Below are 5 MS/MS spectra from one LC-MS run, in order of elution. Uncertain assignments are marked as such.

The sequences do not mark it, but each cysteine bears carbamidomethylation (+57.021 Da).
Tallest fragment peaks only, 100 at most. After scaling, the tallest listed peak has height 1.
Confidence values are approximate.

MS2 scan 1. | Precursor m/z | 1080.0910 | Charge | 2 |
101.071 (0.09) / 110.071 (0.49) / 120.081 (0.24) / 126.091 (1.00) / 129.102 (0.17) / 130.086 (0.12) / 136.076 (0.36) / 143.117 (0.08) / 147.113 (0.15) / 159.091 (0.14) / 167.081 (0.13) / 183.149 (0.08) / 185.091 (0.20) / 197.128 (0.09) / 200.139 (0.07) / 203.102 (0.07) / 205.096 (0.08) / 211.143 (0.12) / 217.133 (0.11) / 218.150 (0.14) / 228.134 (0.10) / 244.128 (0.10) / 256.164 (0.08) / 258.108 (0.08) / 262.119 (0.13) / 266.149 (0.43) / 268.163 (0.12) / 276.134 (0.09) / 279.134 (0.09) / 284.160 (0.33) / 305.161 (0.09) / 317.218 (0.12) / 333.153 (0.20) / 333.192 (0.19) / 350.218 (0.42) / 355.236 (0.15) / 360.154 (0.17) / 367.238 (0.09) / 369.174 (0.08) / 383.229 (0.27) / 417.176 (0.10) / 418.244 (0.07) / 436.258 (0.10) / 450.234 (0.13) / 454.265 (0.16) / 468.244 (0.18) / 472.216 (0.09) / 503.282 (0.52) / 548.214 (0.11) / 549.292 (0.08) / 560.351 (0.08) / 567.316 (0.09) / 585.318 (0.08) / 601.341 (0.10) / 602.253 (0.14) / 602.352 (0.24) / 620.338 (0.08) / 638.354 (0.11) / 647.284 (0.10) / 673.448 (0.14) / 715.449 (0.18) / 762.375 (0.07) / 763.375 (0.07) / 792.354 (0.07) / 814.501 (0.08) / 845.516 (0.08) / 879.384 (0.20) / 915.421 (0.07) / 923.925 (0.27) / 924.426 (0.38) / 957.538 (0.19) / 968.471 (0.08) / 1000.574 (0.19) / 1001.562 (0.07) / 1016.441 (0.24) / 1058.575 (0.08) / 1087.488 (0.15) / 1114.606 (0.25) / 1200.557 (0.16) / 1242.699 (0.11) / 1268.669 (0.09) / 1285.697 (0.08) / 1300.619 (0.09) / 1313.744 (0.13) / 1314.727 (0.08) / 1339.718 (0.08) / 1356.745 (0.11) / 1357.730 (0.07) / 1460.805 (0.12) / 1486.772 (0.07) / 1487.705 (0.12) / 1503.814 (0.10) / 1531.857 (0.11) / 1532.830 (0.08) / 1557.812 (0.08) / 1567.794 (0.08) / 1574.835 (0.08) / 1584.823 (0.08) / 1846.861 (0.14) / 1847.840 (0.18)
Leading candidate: TTPSVVAFAK(+43.01)NGEVLVGEVAK
Match confidence: strong
Not ruled out: none
Theoretical neutral mass: 2158.1634 Da
Neutral mass: 2158.167 Da
Explained peaks:
120.081: immonium F
129.102: y1-H2O
130.086: y1-NH3
147.113: y1
185.091: b2-H2O
200.139: y2-H2O
203.102: b2
218.150: y2
266.149: int(PSV-H2O)
284.160: int(PSV)
317.218: y3
369.174: b4-H2O
383.229: int(PSVV)
454.265: int(PSVVA)
468.244: b5-H2O
472.216: int(K(+43.01)NGE)
503.282: y5
549.292: y11-NH3^2
567.316: b6-H2O
585.318: b6
602.352: y6
638.354: b7-H2O
814.501: y8
1000.574: y10
1114.606: y11
1268.669: y12-NH3
1285.697: y12
1339.718: y13-NH3
1356.745: y13
1486.772: y14-NH3
1503.814: y14
1557.812: b15
1574.835: y15

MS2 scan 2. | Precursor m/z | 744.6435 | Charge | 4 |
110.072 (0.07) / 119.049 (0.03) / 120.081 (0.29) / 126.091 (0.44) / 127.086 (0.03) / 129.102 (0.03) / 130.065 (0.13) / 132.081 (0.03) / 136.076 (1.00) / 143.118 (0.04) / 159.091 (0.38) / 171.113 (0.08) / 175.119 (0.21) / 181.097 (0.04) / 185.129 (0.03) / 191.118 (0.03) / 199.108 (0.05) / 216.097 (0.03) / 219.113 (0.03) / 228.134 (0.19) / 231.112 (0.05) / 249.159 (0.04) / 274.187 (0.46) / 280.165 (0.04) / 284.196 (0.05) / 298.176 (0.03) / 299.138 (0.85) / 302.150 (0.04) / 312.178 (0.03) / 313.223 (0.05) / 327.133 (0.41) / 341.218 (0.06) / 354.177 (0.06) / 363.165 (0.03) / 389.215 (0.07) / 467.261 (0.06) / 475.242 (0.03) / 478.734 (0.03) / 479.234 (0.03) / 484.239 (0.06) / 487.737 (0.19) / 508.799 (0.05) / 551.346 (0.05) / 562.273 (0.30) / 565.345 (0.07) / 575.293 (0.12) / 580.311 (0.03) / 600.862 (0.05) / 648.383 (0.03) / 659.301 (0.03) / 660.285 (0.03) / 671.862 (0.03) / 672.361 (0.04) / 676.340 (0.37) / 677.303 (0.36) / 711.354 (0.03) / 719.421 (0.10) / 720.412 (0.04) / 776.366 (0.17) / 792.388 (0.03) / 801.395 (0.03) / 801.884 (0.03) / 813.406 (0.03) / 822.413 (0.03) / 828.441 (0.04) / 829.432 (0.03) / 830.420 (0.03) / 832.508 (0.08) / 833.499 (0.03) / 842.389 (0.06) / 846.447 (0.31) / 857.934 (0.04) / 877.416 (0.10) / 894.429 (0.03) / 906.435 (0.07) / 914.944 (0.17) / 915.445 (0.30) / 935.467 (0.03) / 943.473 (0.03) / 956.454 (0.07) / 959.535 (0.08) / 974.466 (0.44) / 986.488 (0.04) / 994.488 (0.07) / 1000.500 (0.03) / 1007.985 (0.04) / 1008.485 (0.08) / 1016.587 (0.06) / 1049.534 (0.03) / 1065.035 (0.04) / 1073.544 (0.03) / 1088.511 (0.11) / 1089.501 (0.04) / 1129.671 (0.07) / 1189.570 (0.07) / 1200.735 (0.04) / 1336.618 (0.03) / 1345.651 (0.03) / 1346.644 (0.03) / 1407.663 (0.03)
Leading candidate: unassigned
Neutral mass: 2974.545 Da

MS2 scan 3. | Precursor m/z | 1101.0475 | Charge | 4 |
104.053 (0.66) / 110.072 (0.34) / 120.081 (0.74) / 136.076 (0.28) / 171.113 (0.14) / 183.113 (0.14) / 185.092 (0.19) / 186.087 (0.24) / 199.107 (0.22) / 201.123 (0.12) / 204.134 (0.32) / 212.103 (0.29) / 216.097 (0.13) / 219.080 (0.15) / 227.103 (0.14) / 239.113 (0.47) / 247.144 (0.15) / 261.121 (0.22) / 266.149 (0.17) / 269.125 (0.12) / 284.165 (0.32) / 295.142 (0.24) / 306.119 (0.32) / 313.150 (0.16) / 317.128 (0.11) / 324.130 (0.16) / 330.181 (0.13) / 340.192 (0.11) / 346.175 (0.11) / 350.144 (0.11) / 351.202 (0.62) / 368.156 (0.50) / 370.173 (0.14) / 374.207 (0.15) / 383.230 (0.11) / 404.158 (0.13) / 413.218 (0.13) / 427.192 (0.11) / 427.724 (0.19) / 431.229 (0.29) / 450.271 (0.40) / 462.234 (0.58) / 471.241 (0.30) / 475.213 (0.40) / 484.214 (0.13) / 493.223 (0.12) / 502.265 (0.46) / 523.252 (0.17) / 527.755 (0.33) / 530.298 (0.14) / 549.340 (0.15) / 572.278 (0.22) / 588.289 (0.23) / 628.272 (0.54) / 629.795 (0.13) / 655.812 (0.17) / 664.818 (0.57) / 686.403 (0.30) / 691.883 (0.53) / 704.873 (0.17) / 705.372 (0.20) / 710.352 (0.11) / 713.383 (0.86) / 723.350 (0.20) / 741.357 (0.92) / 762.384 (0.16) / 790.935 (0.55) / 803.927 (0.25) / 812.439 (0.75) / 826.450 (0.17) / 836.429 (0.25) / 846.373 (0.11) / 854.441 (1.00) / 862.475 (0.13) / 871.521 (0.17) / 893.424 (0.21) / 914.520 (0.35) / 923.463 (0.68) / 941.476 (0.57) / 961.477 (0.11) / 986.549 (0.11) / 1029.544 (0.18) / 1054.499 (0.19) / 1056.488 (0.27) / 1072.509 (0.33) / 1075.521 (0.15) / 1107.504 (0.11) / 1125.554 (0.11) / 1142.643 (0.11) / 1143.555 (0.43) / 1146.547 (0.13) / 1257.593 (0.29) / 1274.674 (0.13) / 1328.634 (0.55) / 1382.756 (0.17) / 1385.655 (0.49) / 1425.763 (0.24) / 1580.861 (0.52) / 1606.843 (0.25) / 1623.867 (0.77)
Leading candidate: HTEPYLLSMANAGPNTNGSQFFVTTVPTPWLDGK(+43.01)HVVFGK
Match confidence: strong
Not ruled out: none
Theoretical neutral mass: 4400.1688 Da
Neutral mass: 4400.161 Da
Explained peaks:
104.053: immonium M
110.072: immonium H
120.081: immonium F
136.076: immonium Y
171.113: int(PT-CO)
183.113: int(LS-H2O)
186.087: int(AN)
199.107: int(PT)
201.123: int(LS)
204.134: y2
212.103: int(PN)
216.097: int(NT)
219.080: int(SM)
227.103: int(EP)
239.113: b2
247.144: int(FV)
261.121: int(PY)
269.125: int(GPN)
295.142: int(FF)
313.150: int(PNT)
317.128: int(MAN)
350.144: b3-H2O
351.202: y3
368.156: b3
370.173: int(GPNT)
374.207: int(PYL)
404.158: int(SMAN)
427.192: int(PNTN)
427.724: b7^2
450.271: y4
462.234: b8-H2O^2
471.241: b8^2
484.214: int(PNTNG)
527.755: b9-H2O^2
549.340: y5
572.278: b10^2
628.272: b5
655.812: b12-H2O^2
664.818: b12^2
686.403: y6
704.873: y12-NH3^2
705.372: y12-NH3^2+i
710.352: int(PTPWLD)
713.383: y12^2
723.350: b6-H2O
741.357: b6
803.927: y14-NH3^2
812.439: y14^2
826.450: a7
836.429: b7-H2O
854.441: b7
914.520: y8
923.463: b8-H2O
941.476: b8
1029.544: y9
1054.499: b9-H2O
1072.509: b9
1107.504: b21-NH3^2
1142.643: y10
1143.555: b10
1257.593: b11
1328.634: b12
1385.655: b13
1425.763: y12
1606.843: y14-NH3
1623.867: y14

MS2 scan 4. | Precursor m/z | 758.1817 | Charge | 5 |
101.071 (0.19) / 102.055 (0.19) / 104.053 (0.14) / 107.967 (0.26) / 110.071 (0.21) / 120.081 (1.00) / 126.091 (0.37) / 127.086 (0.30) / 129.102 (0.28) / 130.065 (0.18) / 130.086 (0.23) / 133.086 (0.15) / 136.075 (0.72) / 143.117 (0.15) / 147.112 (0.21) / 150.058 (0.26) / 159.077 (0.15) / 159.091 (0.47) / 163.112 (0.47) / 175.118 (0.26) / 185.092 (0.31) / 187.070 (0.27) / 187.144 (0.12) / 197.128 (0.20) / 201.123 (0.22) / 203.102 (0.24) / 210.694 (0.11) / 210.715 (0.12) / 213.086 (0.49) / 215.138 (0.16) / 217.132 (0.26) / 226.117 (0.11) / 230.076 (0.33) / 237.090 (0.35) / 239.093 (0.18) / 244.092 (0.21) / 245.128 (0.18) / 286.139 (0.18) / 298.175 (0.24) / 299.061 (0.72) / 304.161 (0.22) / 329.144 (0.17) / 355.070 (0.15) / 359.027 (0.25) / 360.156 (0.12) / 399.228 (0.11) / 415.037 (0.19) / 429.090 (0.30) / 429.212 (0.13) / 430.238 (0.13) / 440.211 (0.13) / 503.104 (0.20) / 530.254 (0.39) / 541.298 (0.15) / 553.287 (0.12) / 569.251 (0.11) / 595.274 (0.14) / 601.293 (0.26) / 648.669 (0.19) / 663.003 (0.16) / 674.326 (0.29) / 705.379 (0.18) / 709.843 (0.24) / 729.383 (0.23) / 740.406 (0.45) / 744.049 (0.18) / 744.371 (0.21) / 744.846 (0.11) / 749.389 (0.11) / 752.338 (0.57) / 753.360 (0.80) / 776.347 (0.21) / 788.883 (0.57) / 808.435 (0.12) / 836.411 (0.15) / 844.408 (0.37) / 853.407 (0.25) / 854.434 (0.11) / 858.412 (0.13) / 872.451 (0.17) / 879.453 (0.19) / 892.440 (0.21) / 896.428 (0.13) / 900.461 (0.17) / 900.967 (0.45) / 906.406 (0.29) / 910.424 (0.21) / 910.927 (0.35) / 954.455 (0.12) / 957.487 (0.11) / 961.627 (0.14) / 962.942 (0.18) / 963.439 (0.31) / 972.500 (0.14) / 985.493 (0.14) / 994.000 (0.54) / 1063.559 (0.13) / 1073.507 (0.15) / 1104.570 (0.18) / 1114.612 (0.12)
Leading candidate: TTLTAAITK(+42.01)VLHDAYPDIN(+0.98)EASAFDQIDKAPEER
Match confidence: moderate
Not ruled out: TTLTAAITK(+42.01)VLHDAYPDINEASAFDQIDKAPEER with an M+1 precursor (very weak)
A deamidated peptide is hard to tell from a heavier isotope of the unmodified one.
Neutral mass: 3785.872 Da
Explained peaks (first sequence):
101.071: immonium Q
102.055: immonium E
110.071: immonium H
120.081: immonium F
126.091: immonium K(ac)-NH3
136.075: immonium Y
143.117: immonium K(ac)
175.118: y1
185.092: b2-H2O
203.102: b2
298.175: b3-H2O
304.161: y2
399.228: b4-H2O
530.254: y4
541.298: b6-H2O
601.293: y5
674.326: y11^2
709.843: y12^2
729.383: y6
744.846: y13-NH3^2
753.360: y13^2
788.883: y14^2
844.408: y7
853.407: y15^2
910.927: y16^2
957.487: y8
1073.507: y19^2

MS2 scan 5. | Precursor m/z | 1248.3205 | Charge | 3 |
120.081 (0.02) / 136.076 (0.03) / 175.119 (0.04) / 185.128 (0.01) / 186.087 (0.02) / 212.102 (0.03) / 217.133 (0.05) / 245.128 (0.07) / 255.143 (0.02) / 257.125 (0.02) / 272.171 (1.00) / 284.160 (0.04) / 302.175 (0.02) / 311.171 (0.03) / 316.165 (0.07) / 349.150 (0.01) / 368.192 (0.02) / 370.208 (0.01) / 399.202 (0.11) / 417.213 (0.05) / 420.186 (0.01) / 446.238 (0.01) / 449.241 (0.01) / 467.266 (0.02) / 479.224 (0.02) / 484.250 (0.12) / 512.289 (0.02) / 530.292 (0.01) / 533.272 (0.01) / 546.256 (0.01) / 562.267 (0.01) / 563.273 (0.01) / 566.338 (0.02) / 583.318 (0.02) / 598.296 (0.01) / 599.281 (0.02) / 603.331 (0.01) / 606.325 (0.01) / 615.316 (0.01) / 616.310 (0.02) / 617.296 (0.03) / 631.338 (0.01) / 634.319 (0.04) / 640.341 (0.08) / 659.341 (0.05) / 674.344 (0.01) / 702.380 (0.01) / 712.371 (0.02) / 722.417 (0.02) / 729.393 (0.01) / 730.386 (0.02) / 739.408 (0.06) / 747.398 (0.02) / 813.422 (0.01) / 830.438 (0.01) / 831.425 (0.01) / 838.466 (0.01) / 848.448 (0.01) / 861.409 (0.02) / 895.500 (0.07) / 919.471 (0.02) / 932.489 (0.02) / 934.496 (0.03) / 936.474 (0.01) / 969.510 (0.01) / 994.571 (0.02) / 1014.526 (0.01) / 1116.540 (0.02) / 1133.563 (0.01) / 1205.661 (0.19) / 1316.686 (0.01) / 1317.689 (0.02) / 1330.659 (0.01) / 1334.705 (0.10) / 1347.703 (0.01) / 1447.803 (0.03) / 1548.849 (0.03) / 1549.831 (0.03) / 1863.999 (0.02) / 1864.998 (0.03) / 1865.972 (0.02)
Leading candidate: STLFNALTK(+42.01)N(+0.98)DVLAANYPFATIEPNVGVVGVPDPR
Match confidence: weak
Not ruled out: STLFNALTK(+42.01)NDVLAANYPFATIEPNVGVVGVPDPR with an M+1 precursor (very weak); STLFNALTK(+42.01)NDVLAAN(+0.98)YPFATIEPNVGVVGVPDPR (very weak)
A deamidated peptide is hard to tell from a heavier isotope of the unmodified one.
Neutral mass: 3741.940 Da
Explained peaks (first sequence):
120.081: immonium F
136.076: immonium Y
175.119: y1
185.128: int(AL)
186.087: int(NA)
212.102: int(PN)
217.133: int(PF-CO)
245.128: int(PF)
255.143: y2-NH3
257.125: int(AAN)
272.171: y2
284.160: b3-H2O
302.175: b3
311.171: int(PNV)
316.165: int(PFA)
349.150: int(ANY)
368.192: int(PNVG)
370.208: y7^2
417.213: int(PFAT)
420.186: int(AANY)
446.238: int(LFNA)
449.241: b4
484.250: y4
546.256: b5-NH3
563.273: b5
583.318: y5
603.331: y12^2
606.325: a6
616.310: b6-H2O
617.296: b6-NH3
634.319: b6
640.341: y6
659.341: y13-NH3^2
674.344: b12^2
729.393: b7-H2O
730.386: b7-NH3
739.408: y7
747.398: b7
830.438: b8-H2O
831.425: b8-NH3
838.466: y8
848.448: b8
895.500: y9
932.489: y18^2
994.571: y10
1116.540: b10-NH3
1133.563: b10
1205.661: y12
1316.686: y13-H2O
1317.689: y13-NH3
1330.659: b12-NH3
1334.705: y13
1447.803: y14
1548.849: y15
1863.999: y18
1864.998: y18+i

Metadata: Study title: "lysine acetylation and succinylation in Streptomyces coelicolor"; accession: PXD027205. The sample originates from Streptomyces coelicolor. Recorded for this sample: strain: M145; material: mycelium cells; medium: TSB with 50 mM glucose; time: log phase, 2 days. Proteolytic enzyme: trypsin. Fragmentation was carried out by HCD, with Q Exactive HF-X as the instrument.